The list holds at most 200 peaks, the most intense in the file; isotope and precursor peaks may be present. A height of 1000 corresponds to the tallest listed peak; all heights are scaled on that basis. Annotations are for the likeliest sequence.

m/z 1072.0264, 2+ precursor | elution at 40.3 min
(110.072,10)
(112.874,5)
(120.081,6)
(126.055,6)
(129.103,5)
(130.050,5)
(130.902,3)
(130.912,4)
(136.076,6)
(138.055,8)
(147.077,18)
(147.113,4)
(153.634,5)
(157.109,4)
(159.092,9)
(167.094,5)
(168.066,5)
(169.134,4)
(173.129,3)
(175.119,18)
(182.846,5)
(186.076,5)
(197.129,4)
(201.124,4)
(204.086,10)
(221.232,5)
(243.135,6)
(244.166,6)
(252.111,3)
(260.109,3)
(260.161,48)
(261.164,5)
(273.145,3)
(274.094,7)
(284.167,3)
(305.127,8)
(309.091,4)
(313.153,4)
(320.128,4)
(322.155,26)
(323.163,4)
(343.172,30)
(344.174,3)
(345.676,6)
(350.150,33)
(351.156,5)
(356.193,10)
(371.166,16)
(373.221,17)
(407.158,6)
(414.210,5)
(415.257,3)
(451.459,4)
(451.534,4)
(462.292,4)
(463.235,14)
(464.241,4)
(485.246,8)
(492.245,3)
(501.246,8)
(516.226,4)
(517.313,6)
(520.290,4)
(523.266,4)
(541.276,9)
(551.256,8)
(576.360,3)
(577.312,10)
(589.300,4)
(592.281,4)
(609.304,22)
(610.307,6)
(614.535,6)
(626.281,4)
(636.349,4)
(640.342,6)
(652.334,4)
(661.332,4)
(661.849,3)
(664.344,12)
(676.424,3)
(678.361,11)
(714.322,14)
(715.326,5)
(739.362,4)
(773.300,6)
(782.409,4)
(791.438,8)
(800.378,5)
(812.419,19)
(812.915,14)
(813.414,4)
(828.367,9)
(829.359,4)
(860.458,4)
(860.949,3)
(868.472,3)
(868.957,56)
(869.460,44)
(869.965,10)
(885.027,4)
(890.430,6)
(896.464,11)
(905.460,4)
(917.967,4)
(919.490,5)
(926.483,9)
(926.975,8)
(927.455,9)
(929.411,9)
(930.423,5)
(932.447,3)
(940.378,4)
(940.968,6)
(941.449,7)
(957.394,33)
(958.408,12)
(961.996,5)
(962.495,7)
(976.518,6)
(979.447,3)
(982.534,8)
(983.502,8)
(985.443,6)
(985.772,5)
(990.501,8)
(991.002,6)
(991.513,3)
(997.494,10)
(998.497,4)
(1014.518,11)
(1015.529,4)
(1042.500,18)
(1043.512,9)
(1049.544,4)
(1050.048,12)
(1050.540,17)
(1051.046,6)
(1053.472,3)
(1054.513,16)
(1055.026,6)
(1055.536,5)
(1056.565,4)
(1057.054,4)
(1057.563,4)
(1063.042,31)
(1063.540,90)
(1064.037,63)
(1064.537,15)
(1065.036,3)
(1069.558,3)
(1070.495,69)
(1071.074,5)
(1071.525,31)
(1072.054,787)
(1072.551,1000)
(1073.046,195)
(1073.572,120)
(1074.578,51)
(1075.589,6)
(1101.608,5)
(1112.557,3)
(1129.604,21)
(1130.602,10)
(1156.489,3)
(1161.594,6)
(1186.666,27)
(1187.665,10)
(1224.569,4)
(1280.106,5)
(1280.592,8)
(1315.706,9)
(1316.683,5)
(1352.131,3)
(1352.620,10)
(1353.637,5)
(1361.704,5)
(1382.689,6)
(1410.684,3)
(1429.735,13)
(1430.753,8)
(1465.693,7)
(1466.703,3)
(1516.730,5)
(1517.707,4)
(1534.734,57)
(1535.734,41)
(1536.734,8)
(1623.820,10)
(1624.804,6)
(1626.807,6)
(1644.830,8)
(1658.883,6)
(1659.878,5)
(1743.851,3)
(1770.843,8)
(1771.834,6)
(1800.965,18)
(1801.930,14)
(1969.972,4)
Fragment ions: 175.12 is y1 +R, 373.22 is y3 +PT, 520.29 is y4 +F, 577.31 is y5 +G, 678.36 is y6 +T, 791.44 is y7 +I, 919.49 is y8 +Q, 976.52 is y9 +G, 1186.67 is y11 +LP, 1315.71 is y12 +E, 1429.74 is y13 +N, 1623.82 is y14 +H[Carbamidomethyl], 812.42 is y14++, 868.96 is y15++ +I, 926.48 is y16++ +D, 962.00 is y17++ +A, 990.50 is y18++ +G, 407.16 is b4, 714.32 is b6 +IH[Carbamidomethyl], 828.37 is b7 +N, 957.39 is b8 +E, 1224.57 is b11 +LPG, 1352.62 is b12 +Q, 1465.69 is b13 +I, 1770.84 is b16 +TGF, 157.11 is y1-H2O, 356.19 is y3-NH3, 661.33 is y6-NH3, 1056.57 is y10-NH3, 860.46 is y15-NH3++, 917.97 is y16-NH3++, 940.38 is b8-NH3, 1053.47 is b9-NH3, 929.41 is a8, 1063.04 is prec-H2O++, 1063.54 is prec-NH3++, 551.26 is int(IH[Carbamidomethyl]NE), 110.07 is imm(H), 120.08 is imm(F), 136.08 is imm(Y), 715.33 is b6 iso1, 812.92 is y14++ iso1, 813.41 is y14++ iso2, 869.46 is y15++ iso1, 869.97 is y15++ iso2, 962.50 is y17++ iso1, 991.00 is y18++ iso1, 991.51 is y18++ iso2, 1057.56 is y10-NH3 iso1, 1064.04 is prec-NH3++ iso1, 1064.54 is prec-NH3++ iso2, 1065.04 is prec-NH3++ iso3, 1187.67 is y11 iso1, 1466.70 is b13 iso1, 1771.83 is b16 iso1
Peptide: YGADIH[Carbamidomethyl]NELPGQITGFPTR
Conf.: good
Modified residues: carbamidomethylation on H6
Elemental formula: C95H143N27O30
Theoretical neutral mass: 2142.0494 Da
Mass error: -5.2 ppm
Matched intensity: 18%
Backbone bonds with an ion: 16 of 18
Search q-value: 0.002
Order taken from the database: L9-P10, P17-T18

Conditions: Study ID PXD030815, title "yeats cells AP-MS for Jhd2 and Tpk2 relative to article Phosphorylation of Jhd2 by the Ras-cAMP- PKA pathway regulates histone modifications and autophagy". The sample originates from Saccharomyces cerevisiae. The sample: material: affinity-purified protein complexes from cell lysate; medium: YPD rich medium; time: grown to OD600 1.0; extract: anti-FLAG or IgG bead affinity purification, on-bead trypsin digest. enzyme=trypsin. MS/MS on Q Exactive HF, fragmentation by HCD.